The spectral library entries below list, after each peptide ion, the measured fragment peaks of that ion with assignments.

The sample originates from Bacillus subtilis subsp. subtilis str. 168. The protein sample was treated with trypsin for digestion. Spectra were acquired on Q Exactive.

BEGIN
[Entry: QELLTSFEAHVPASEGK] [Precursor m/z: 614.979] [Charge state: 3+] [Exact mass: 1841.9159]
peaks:
101.072=8 (a1)
102.056=9 (imm(E))
110.072=49 (imm(H))
120.081=33 (imm(F))
129.066=8
129.103=29 (y1-H2O)
130.087=9 (y1-NH3)
136.076=13
147.113=15 (y1)
167.082=7
173.129=15
185.093=5
186.124=7 (y2-H2O)
187.144=6 (internal-LT-CO)
195.077=9
199.181=16 (internal-LL-CO)
201.124=6
204.135=43 (y2)
207.113=6
212.104=10
213.087=7
215.139=12 (internal-LT)
227.176=7 (internal-LL)
230.114=17 (a2)
237.136=6 (internal-HV)
240.098=14 (b2-H2O)
241.081=11 (b2-NH3)
243.133=5 (internal-EL)
258.110=19 (b2)
277.120=6 (internal-FE)
315.167=13 (y3-H2O)
326.172=6
333.179=13 (y3)
353.183=8 (b3-H2O)
354.166=15 (b3-NH3)
356.138=8
371.195=8 (b3)
385.173=8 (internal-PASE)
420.208=10 (y4)
491.248=6 (y5)
588.300=100 (y6)
611.288=12
671.319=7
673.298=7
687.368=20 (y7)
740.331=5
741.326=10
772.359=13
824.429=22 (y8)
828.374=11
885.430=6
895.466=10 (y9)
930.465=7 (b8-H2O)
984.598=11
1001.495=22 (b9-H2O)
1071.624=7
1110.551=7
1138.559=27 (b10-H2O)
1171.580=7 (y11)
1255.715=19
1258.607=18 (y12)
1359.660=30 (y13)
1472.742=12 (y14)
1824.917=20
END
Match confidence: 99%